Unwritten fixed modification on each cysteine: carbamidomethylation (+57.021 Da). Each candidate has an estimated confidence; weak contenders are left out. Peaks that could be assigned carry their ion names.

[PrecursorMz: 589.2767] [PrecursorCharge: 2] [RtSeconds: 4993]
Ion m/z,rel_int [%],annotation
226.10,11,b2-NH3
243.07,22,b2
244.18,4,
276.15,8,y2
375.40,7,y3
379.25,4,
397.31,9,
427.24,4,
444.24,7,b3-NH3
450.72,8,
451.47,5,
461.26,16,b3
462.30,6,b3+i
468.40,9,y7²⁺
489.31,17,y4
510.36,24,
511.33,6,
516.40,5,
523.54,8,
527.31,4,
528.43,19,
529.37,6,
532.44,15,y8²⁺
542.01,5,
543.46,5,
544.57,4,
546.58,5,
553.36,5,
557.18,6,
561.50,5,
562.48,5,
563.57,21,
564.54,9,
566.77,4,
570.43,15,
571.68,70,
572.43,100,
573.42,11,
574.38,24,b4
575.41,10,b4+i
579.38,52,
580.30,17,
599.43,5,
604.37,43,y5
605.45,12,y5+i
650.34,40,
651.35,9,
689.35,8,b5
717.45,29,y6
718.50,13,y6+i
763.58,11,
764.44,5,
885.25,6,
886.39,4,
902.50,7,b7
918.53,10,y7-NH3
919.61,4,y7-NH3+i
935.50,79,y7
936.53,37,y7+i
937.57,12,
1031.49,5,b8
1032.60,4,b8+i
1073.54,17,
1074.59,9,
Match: NQW[Dioxidation]IDNVEK (strong, 90%)
Modifications: dioxidation on W3; Elemental formula: C50H76N14O19; Explained intensity: 42%; Bond coverage: 8 of 8; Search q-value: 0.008; Protein: Vinculin (VCL, P18206); Residues: 700-708; Taxon: Homo sapiens

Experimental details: The sample was obtained from Homo sapiens. Recorded for this sample: material: carotid atherosclerotic plaque tissue; clinical group: carotid atherosclerosis; method: SDS-PAGE in-gel tryptic digest, label-free LC-MS/MS; fraction: gel band 4. Digest: trypsin. The spectra were recorded with CID fragmentation. The fragment scans are low resolution (about ±0.5 m/z).